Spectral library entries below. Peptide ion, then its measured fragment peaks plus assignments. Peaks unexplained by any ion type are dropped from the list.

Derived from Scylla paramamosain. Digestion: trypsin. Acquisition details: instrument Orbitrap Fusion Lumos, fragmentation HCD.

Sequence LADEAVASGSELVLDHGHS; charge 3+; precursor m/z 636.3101
[102.055, 0.124] [Imm-E]
[110.071, 0.520] [Imm-H]
[157.134, 0.550] [a2]
[185.128, 0.362] [b2]
[225.098, 0.146] [y2-H2O]
[243.109, 0.321] [y2]
[282.120, 0.109] [y3-H2O]
[282.145, 0.096] [b3-H2O]
[298.104, 0.130] [internal ADE-H2O]
[300.130, 0.295] [y3]
[300.156, 0.416] [b3]
[316.114, 1.000] [internal ADE]
[387.151, 0.264] [internal ADEA]
[415.183, 0.105] [internal DEAV]
[419.179, 0.221] [y4-H2O]
[437.189, 0.583] [y4]
[552.216, 0.339] [y5]
[647.289, 0.125] [y6-H2O]
[665.300, 0.519] [y6]
[764.367, 0.348] [y7]
[877.453, 0.217] [y8]
[1150.548, 0.145] [y11]
[1237.581, 0.160] [y12]
[1308.619, 0.169] [y13]
ID confidence: confident